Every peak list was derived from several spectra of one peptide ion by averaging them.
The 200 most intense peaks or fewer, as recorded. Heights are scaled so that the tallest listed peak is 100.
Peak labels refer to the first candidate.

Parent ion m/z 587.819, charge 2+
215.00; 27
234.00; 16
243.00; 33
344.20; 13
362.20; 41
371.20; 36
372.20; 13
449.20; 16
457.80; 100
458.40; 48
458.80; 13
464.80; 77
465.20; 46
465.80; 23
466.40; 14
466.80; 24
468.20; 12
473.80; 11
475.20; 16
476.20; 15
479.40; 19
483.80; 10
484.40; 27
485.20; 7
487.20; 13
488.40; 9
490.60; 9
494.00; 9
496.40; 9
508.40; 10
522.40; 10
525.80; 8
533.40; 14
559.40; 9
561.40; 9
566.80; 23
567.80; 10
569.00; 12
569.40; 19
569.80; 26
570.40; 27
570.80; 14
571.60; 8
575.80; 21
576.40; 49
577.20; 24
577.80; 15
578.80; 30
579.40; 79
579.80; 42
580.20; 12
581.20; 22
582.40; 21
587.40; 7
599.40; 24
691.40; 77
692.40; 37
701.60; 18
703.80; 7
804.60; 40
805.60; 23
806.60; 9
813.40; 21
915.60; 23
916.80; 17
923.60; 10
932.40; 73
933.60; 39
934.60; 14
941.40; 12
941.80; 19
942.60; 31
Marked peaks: 234.00 is y2+ +SK, 362.20 is y3+ +Q, 475.20 is y4+ +L, 576.40 is y5+ +T, 691.40 is y6+ +D, 804.60 is y7+ +L, 932.40 is y8+ +Q, 466.80 is y8++, 243.00 is b2+ +IE, 371.20 is b3+ +Q, 484.40 is b4+ +L, 599.40 is b5+ +D, 813.40 is b7+ +TL, 941.40 is b8+ +Q, 344.20 is y3-H2O+, 923.60 is b8-H2O+, 578.80 is precursor-H2O++, 485.20 is b4+ iso1, 692.40 is y6+ iso1, 805.60 is y7+ iso1, 933.60 is y8+ iso1
Assignment: IEQLDTLQSK
Certainty: 99%
Mods: none | Elemental formula: C50H87N13O19 | Monoisotopic mass: 1173.6241 Da | Share of listed intensity explained: 38% | Bonds covered: 7 of 9

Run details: Sampled organism(s): Danio rerio. The fragmentation method was CID. Low-resolution MS/MS; allow 0.5 m/z on fragment masses.